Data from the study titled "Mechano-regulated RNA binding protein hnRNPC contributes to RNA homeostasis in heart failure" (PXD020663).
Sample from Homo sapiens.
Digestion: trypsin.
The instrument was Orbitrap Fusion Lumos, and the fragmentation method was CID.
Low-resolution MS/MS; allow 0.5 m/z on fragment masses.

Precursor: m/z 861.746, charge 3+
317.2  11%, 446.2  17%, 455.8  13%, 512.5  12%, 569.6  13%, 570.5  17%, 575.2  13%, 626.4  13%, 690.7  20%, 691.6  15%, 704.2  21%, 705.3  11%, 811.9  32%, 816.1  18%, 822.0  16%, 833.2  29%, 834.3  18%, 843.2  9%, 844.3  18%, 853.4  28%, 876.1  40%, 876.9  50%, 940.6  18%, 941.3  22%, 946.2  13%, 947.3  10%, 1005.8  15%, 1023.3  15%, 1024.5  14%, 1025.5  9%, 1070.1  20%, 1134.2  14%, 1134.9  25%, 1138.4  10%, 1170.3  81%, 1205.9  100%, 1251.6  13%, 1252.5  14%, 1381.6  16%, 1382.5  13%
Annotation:
* 317.2 = y3+
* 446.2 = y4+
* 575.2 = y5+
* 704.2 = y6+
* 833.2 = y7+
* 946.2 = y8+
* 455.8 = b5++
* 1023.3 = b6+
* 1138.4 = b7+
* 1251.6 = b8+
* 626.4 = b8++
* 690.7 = b9++
* 876.1 = b12++
* 940.6 = b13++
* 1134.2 = b16++
* 705.3 = y6+ M+1
* 834.3 = y7+ M+1
* 947.3 = y8+ M+1
Candidate sequences: {"[+304.2071]-MAQQM[+15.9949]LDLEEQLEEEEAAR": "low", "[+304.2071]-M[+15.9949]AQQMLDLEEQLEEEEAAR": "low"}
Positional isomers that this scan does not fully resolve.
Protein match: Myosin-11 (MYH11, P35749) | Location: 948-966 | Measured neutral mass: 2582.216 Da